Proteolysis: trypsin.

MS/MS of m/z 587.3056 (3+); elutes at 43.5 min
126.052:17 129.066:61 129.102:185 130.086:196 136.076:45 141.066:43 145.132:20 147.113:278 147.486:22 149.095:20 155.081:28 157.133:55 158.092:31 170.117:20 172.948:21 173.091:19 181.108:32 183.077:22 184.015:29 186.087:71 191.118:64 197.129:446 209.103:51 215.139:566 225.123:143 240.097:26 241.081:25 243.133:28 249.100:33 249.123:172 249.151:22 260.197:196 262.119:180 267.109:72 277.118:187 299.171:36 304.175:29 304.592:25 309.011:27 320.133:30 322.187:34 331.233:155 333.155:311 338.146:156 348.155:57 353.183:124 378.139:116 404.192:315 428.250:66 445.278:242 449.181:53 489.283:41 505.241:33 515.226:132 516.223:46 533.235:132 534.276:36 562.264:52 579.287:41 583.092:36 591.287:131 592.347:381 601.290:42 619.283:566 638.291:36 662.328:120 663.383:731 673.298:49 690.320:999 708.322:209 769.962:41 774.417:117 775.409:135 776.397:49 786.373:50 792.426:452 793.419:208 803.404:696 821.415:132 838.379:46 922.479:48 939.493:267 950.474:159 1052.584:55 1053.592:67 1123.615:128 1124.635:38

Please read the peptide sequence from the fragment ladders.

For precursor m/z 587.3056 and charge 3+: neutral mass 1758.895 Da.

Beginning at water plus a proton (19.018), read the y ions from the C-terminus:
y1 147.113: +128.095 = K
y2 260.197: +113.084 = L/I
y3 331.233: +71.036 = A
y4 445.278: +114.045 = N
y5 592.347: +147.069 = F
y6 663.383: +71.036 = A
y7 792.426: +129.043 = E
y8 939.493: +147.067 = F
y9 1052.584: +113.091 = L/I
y10 1123.615: +71.031 = A
Step from the final y ion to the whole peptide (MH+): 636.29 = a gap, not read here

b-ion series, N-terminus onward, starting at 1.007 (a proton):
b2 243.133: +242.126 = a gap that could be E + L/I, or K + N
b 821.415: +578.282 = a gap, not read here

Joining the ladders at b 243.133 and y 1123.615: 394.16 = a gap, not read here

Putting the steps together: [gap 242.126][gap 394.16]ALFEAFNALK. This is not a full sequence. Read L as L or I.

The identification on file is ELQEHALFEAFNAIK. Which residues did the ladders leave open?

EL accounts for the 242.126 gap (calc. 242.127).
QEH accounts for the 394.16 gap (calc. 394.160).
Its calculated mass is 1758.894 Da, and the precursor gives 1758.895.

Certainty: confident
Peak labels:
  129.10 y1-H2O
  130.09 y1-NH3
  147.11 y1
  158.09 int(NA-CO)
  181.11 int(HA-CO)
  186.09 int(NA)
  209.10 int(HA)
  215.14 a2
  225.12 b2-H2O
  243.13 b2
  249.10 int(EH-H2O)
  249.12 int(FE-CO)
  260.20 y2
  262.12 int(FN)
  267.11 int(EH)
  277.12 int(FE)
  299.17 int(NAI)
  320.13 int(EHA-H2O)
  322.19 int(HAL)
  331.23 y3
  333.16 int(AFN)
  338.15 int(EHA)
  348.16 int(FEA)
  353.18 b3-H2O
  404.19 int(AFNA)
  428.25 y4-NH3
  445.28 y4
  592.35 y5
  619.28 b5-H2O
  663.38 y6
  690.32 b6-H2O
  774.42 y7-H2O
  792.43 y7
  793.42 a7
  803.40 b7-H2O
  821.42 b7
  939.49 y8
  950.47 b8-H2O
  1052.58 y9
  1053.59 y9 M+1
  1123.62 y10